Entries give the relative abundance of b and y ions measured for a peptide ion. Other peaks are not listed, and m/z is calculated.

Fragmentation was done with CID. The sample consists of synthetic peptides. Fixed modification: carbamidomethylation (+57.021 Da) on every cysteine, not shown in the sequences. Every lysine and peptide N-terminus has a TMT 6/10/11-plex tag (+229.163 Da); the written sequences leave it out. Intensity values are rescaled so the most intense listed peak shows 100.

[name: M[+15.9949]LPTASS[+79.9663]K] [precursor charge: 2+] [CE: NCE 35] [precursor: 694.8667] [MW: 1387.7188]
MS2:
1013.458 / 22 b7
1012.528 / 21 y7
899.444 / 50 y6
846.459 / 12 b6
802.391 / 25 y5
759.427 / 10 b5
701.343 / 5 y4
630.306 / 39 y3
587.342 / 6 b3
543.274 / 6 y2
506.768 / 14 y7 2+
490.290 / 69 b2
450.225 / 5 y6 2+
401.699 / 4 y5 2+
377.206 / 51 b1
376.276 / 100 y1
$$$$

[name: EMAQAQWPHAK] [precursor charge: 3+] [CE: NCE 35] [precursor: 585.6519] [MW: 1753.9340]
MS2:
1074.524 / 30 b7
888.445 / 66 b6
867.504 / 7 y5
760.386 / 14 b5
698.872 / 7 y10 2+
690.340 / 18 b10 2+
689.349 / 25 b4
681.424 / 100 y4
654.821 / 19 b9 2+
633.351 / 2 y9 2+
561.290 / 10 b3
533.803 / 3 y7 2+
498.285 / 1 y6 2+
490.253 / 8 b2
447.313 / 64 y2
434.256 / 7 y5 2+
376.276 / 36 y1
359.213 / 5 b1
341.216 / 45 y4 2+
292.690 / 39 y3 2+
$$$$

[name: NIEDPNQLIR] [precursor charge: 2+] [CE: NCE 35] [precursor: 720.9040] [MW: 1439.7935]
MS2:
1266.689 / 3 b9
1153.605 / 2 b8
1097.595 / 3 y9
1040.521 / 2 b7
984.511 / 4 y8
912.462 / 1 b6
855.468 / 4 y7
740.441 / 97 y6
701.367 / 100 b4
643.389 / 2 y5
586.340 / 8 b3
529.346 / 1 y4
492.759 / 3 y8 2+
457.297 / 4 b2
428.238 / 2 y7 2+
401.287 / 2 y3
344.213 / 5 b1
$$$$

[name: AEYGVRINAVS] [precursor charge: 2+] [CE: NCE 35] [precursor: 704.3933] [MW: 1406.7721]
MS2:
1107.579 / 15 y10
978.537 / 35 y9
905.504 / 2 b6
815.473 / 12 y8
758.452 / 2 y7
749.403 / 18 b5
659.383 / 50 y6
651.872 / 100 b10 2+
650.335 / 15 b4
602.338 / 88 b9 2+
593.313 / 27 b3
566.819 / 25 b8 2+
453.256 / 18 b6 2+
430.250 / 22 b2
301.207 / 10 b1
$$$$

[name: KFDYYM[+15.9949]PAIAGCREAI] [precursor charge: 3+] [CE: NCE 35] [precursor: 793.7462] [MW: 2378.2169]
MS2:
1530.708 / 13 y13
1322.686 / 7 b6
1175.650 / 13 b5
1057.546 / 87 y10
960.493 / 7 y9
889.456 / 27 y8
849.523 / 7 b3
837.952 / 7 b10 2+
802.433 / 7 b9 2+
776.372 / 47 y7
745.891 / 27 b8 2+
734.497 / 20 b2
710.373 / 7 b7 2+
705.335 / 33 y6
661.846 / 100 b6 2+
588.329 / 53 b5 2+
587.428 / 7 b1
529.277 / 13 y10 2+
506.797 / 20 b4 2+
425.265 / 100 b3 2+
$$$$

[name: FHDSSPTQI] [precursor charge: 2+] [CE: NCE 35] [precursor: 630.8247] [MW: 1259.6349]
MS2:
1001.489 / 9 b7
900.441 / 3 b6
803.389 / 33 b5
716.357 / 6 b4
565.277 / 100 b8 2+
545.293 / 5 y5
514.298 / 6 b2
501.248 / 12 b7 2+
458.261 / 19 y4
450.724 / 10 b6 2+
442.709 / 3 y8 2+
402.198 / 2 b5 2+
377.239 / 2 b1
361.208 / 1 y3
260.160 / 2 y2
$$$$

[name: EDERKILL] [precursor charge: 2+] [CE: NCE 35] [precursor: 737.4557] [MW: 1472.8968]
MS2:
1116.641 / 3 b5
1115.699 / 9 y7
1000.672 / 52 y6
871.629 / 22 y5
759.383 / 6 b4
715.528 / 17 y4
671.908 / 100 b7 2+
615.366 / 47 b6 2+
603.282 / 20 b3
558.824 / 28 b5 2+
558.353 / 26 y7 2+
500.839 / 100 y6 2+
474.240 / 58 b2
436.318 / 14 y5 2+
380.195 / 2 b4 2+
359.213 / 7 b1
$$$$

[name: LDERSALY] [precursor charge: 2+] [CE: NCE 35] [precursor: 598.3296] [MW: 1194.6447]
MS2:
1014.578 / 2 b7
901.494 / 2 b6
853.405 / 7 y7
738.378 / 87 y6
609.336 / 9 y5
587.324 / 8 b3
507.793 / 45 b7 2+
458.281 / 100 b2
451.251 / 20 b6 2+
415.732 / 5 b5 2+
372.216 / 7 b4 2+
343.254 / 6 b1
295.165 / 3 y2
182.081 / 1 y1
$$$$

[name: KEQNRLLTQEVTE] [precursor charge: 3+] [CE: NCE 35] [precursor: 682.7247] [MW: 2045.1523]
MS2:
950.057 / 9 b12 2+
899.533 / 100 b11 2+
849.999 / 65 b10 2+
785.477 / 11 b9 2+
721.448 / 4 b8 2+
670.924 / 10 b7 2+
614.382 / 2 b6 2+
605.278 / 2 y5
587.428 / 1 b1
557.840 / 20 b5 2+
358.739 / 4 b2 2+
249.108 / 10 y2
$$$$

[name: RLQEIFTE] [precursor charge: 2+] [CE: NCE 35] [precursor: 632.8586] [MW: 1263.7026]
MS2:
1117.657 / 8 b7
1016.609 / 56 b6
879.446 / 1 y7
869.541 / 59 b5
766.362 / 1 y6
756.457 / 39 b4
627.414 / 11 b3
559.332 / 100 b7 2+
509.261 / 99 y4
499.355 / 8 b2
435.274 / 64 b5 2+
396.177 / 10 y3
386.271 / 14 b1
378.732 / 90 b4 2+
249.108 / 44 y2
$$$$

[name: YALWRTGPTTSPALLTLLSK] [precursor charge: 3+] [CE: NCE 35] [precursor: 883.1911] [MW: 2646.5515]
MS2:
1959.090 / 1 b16
1858.042 / 3 b15
1744.958 / 4 b14
1729.031 / 2 y15
1631.874 / 3 b13
1627.983 / 2 y14
1570.962 / 1 y13
1463.784 / 11 b11
1376.752 / 4 b10
1372.861 / 2 y11
1275.705 / 3 b9
1271.814 / 7 y10
1184.782 / 24 y9
1174.657 / 1 b8
1136.649 / 20 b19 2+
1128.170 / 17 y19 2+
1093.133 / 100 b18 2+
1087.729 / 6 y8
1077.604 / 5 b7
1036.591 / 76 b17 2+
1036.109 / 7 y17 2+
1020.583 / 3 b6
1016.692 / 11 y7
980.049 / 59 b16 2+
943.070 / 5 y16 2+
929.525 / 68 b15 2+
919.535 / 5 b5
903.608 / 34 y6
872.983 / 30 b14 2+
865.019 / 8 y15 2+
816.441 / 53 b13 2+
814.495 / 2 y14 2+
790.524 / 81 y5
780.922 / 4 b12 2+
763.434 / 8 b4
737.458 / 1 y12 2+
732.396 / 37 b11 2+
689.476 / 61 y4
638.356 / 5 b9 2+
636.410 / 1 y10 2+
592.894 / 2 y9 2+
587.832 / 1 b8 2+
577.355 / 22 b3
576.392 / 85 y3
544.368 / 1 y8 2+
539.306 / 2 b7 2+
464.271 / 19 b2
463.308 / 71 y2
460.271 / 3 b5 2+
395.765 / 2 y5 2+
393.234 / 8 b1
376.276 / 30 y1
$$$$

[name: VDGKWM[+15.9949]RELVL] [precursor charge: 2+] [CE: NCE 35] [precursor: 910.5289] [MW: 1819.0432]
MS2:
1376.792 / 40 y9
844.982 / 100 b10 2+
795.447 / 80 b9 2+
738.905 / 20 b8 2+
688.900 / 100 y9 2+
444.266 / 60 b2
$$$$

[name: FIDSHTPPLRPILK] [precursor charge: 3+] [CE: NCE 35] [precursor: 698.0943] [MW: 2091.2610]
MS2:
1263.835 / 1 y9
1162.787 / 9 y8
1065.735 / 1 y7
968.682 / 37 y6
930.488 / 8 b6
859.004 / 17 b13 2+
829.441 / 6 b5
802.462 / 8 b12 2+
801.980 / 9 y12 2+
745.919 / 15 b11 2+
744.467 / 100 y11 2+
699.497 / 1 y4
632.421 / 8 y9 2+
605.350 / 62 b3
581.897 / 35 y8 2+
533.371 / 2 y7 2+
490.323 / 6 b2
489.360 / 7 y2
465.748 / 2 b6 2+
415.224 / 2 b5 2+
377.239 / 10 b1
376.276 / 8 y1
350.252 / 1 y4 2+
$$$$